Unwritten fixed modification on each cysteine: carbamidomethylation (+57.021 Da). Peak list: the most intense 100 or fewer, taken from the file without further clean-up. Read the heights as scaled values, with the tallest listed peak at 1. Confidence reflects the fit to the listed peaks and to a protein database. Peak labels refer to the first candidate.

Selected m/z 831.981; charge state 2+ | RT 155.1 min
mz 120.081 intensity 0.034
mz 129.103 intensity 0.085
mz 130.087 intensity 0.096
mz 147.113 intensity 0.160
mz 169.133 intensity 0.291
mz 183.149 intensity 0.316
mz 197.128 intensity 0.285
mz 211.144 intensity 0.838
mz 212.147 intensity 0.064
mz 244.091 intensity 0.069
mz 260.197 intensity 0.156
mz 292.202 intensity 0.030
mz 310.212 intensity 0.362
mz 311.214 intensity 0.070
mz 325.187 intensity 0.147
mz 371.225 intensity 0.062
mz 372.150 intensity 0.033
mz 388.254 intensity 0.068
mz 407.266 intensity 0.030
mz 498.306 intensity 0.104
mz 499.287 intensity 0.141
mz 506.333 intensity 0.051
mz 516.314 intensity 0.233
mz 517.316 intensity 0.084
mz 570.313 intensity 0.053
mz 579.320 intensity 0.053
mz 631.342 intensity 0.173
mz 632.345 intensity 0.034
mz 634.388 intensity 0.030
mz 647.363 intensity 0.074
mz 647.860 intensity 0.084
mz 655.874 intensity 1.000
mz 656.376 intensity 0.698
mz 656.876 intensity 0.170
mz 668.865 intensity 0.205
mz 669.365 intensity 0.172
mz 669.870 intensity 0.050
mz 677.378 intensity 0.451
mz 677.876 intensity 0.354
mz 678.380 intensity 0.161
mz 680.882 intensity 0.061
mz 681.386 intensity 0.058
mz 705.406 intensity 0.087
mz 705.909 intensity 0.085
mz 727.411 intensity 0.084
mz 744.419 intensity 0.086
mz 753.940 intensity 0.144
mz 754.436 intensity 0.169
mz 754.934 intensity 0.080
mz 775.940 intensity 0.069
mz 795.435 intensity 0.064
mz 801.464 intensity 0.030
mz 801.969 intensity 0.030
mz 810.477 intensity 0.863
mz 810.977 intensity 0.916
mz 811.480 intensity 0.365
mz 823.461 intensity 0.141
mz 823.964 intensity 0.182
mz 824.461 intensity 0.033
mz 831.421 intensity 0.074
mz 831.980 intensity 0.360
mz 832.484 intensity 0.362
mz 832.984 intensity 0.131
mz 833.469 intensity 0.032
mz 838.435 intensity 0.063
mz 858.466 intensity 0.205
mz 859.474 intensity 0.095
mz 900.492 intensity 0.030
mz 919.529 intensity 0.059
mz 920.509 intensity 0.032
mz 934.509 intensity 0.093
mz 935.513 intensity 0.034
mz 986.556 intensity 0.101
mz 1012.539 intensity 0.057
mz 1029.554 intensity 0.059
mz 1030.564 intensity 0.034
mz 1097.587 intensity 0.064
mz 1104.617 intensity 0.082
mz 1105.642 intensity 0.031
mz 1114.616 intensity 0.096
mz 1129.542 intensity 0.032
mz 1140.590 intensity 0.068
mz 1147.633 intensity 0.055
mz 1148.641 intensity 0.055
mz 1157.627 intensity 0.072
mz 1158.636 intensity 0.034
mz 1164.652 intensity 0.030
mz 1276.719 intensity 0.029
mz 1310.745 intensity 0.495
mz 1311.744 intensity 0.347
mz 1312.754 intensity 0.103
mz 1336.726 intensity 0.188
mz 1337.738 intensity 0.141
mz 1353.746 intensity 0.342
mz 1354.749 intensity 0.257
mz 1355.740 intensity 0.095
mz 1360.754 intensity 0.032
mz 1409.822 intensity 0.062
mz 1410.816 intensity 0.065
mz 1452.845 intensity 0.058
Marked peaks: [(129.103, "y1-H2O"), (130.087, "y1-NH3"), (147.113, "y1"), (169.133, "internal-PV-CO"), (183.149, "a2"), (197.128, "internal-PV"), (211.144, "b2"), (212.147, "b2 M+1"), (244.091, "internal-DQ"), (260.197, "y2"), (292.202, "b3-H2O"), (310.212, "b3"), (311.214, "b3 M+1"), (325.187, "internal-PVQ"), (371.225, "y3-NH3"), (372.150, "internal-DQQ"), (388.254, "y3"), (407.266, "b4"), (498.306, "y4-H2O"), (499.287, "y4-NH3"), (506.333, "b5"), (516.314, "y4"), (517.316, "y4 M+1"), (570.313, "y9-H2O^2+"), (579.320, "y9^2+"), (631.342, "y5"), (632.345, "y5 M+1"), (634.388, "b6"), (668.865, "y11-NH3^2+"), (669.365, "y11-NH3^2+ M+1"), (669.870, "y11-NH3^2+ M+2"), (677.378, "y11^2+"), (677.876, "y11^2+ M+1"), (678.380, "y11^2+ M+2"), (744.419, "y6"), (823.461, "prec-NH3^2+"), (823.964, "prec-NH3^2+ M+1"), (824.461, "prec-NH3^2+ M+2"), (831.980, "prec^2+"), (832.484, "prec^2+ M+1"), (832.984, "prec^2+ M+2"), (858.466, "y7"), (859.474, "y7 M+1"), (919.529, "b8"), (1012.539, "y8-NH3"), (1029.554, "y8"), (1030.564, "y8 M+1"), (1140.590, "y9-NH3"), (1147.633, "b10"), (1148.641, "b10 M+1"), (1157.627, "y9"), (1158.636, "y9 M+1"), (1336.726, "y11-NH3"), (1337.738, "y11-NH3 M+1"), (1353.746, "y11"), (1354.749, "y11 M+1")]
Top hit: IPVPVQK(+43.01)NIDQQIK
ID confidence: 98%
PTMs: carbamylation on K7 | Formula: C74H127N21O22 | Calculated mass: 1661.9465 Da | From protein: Pre-mRNA-splicing factor 38B (PRPF38B, Q5VTL8) | Measured neutral mass: 1661.947 Da

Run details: Organism of origin: Homo sapiens. Recorded for this sample: strain: LoVo. Digestion of the proteins employed trypsin. The data were collected using HCD fragmentation.